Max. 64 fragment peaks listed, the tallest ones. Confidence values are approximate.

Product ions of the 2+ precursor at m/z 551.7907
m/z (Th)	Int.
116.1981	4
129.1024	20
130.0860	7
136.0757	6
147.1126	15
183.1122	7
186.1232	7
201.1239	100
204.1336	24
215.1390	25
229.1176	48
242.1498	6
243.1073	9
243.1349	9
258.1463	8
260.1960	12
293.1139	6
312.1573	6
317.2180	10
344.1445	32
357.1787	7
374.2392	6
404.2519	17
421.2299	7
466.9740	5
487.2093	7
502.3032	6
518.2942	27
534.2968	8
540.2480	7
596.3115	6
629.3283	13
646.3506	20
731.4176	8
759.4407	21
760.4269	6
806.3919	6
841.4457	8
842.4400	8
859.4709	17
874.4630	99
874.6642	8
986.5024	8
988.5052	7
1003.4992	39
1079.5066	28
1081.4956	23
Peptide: VEDLQNSLGK (prob. 0.99)
Modified residues: none; Formula: C46H79N13O18; Theoretical neutral mass: 1101.5666 Da; Explained intensity: 68%; Neutral mass: 1101.567 Da
Annotated peaks:
| m/z | ion |
|---|---|
| 129.1024 | y1-H2O |
| 130.0860 | y1-NH3 |
| 147.1126 | y1 |
| 186.1232 | y2-H2O |
| 201.1239 | a2 |
| 204.1336 | y2 |
| 229.1176 | b2 |
| 242.1498 | LQ internal |
| 243.1073 | QN internal |
| 258.1463 | SLG internal |
| 317.2180 | y3 |
| 344.1445 | b3 |
| 357.1787 | DLQ internal |
| 404.2519 | y4 |
| 518.2942 | y5 |
| 629.3283 | y6-NH3 |
| 646.3506 | y6 |
| 759.4407 | y7 |
| 874.4630 | y8 |
| 1003.4992 | y9 |

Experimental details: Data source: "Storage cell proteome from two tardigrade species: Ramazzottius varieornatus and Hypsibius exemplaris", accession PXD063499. Species listed for the study: Ramazzottius varieornatus and Hypsibius exemplaris. The sample: material: storage cells; treatment: starved 48 h. Proteins were subjected to digestion with trypsin. MS2 spectra: HCD, acquired on Orbitrap Exploris 480.